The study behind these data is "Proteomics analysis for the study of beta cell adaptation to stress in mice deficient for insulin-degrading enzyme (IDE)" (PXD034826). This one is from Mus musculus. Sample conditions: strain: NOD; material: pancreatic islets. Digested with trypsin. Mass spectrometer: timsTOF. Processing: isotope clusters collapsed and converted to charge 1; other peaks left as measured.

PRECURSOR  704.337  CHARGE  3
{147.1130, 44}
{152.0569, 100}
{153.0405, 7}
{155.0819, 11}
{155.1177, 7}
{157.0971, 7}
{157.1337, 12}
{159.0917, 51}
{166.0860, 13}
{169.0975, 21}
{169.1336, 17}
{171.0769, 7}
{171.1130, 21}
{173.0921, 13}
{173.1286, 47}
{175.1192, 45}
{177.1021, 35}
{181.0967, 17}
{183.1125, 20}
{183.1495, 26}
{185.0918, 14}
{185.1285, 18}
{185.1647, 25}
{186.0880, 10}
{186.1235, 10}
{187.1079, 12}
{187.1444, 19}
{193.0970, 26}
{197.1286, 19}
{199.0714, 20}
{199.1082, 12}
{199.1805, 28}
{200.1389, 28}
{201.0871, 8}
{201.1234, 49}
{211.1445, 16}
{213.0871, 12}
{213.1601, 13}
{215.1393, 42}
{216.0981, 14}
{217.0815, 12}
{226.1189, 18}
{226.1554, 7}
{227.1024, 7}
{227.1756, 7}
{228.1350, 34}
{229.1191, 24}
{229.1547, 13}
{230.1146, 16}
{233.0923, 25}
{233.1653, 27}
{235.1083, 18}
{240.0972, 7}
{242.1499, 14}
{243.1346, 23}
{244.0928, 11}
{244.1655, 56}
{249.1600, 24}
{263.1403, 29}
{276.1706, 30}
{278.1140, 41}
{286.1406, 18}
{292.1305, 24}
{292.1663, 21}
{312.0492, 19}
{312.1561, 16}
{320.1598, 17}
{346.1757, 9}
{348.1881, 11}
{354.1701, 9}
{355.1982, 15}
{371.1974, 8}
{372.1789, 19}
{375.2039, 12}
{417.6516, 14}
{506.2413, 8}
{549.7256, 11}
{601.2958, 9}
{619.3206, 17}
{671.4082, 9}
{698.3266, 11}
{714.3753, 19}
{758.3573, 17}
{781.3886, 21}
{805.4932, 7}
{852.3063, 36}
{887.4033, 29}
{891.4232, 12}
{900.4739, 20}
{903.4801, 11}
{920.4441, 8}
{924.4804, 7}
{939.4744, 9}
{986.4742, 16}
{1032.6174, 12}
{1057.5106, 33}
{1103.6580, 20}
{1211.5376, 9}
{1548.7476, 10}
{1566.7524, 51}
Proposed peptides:
1. ESLSQPGDFVLSVLNDQPK and a calcium ion in place of two protons (+37.947 Da), position not fixed by the fragments (90%)
From protein: Tyrosine-protein phosphatase non-receptor type 6 (Ptpn6, P29351) | Organism: Mus musculus
What each peak is: 147.1130 [y1], 199.0714 [b2-H2O], 217.0815 [b2], 226.1554 [y2-H2O], 244.1655 [y2], 312.1561 [b3-H2O], 355.1982 [y3-NH3], 601.2958 [y5], 698.3266 [parent-H2O^3+], 714.3753 [y6], 852.3063 [b8], 891.4232 [y16^2+], 900.4739 [y8], 1211.5376 [b11], 1548.7476 [y14-H2O], 1566.7524 [y14]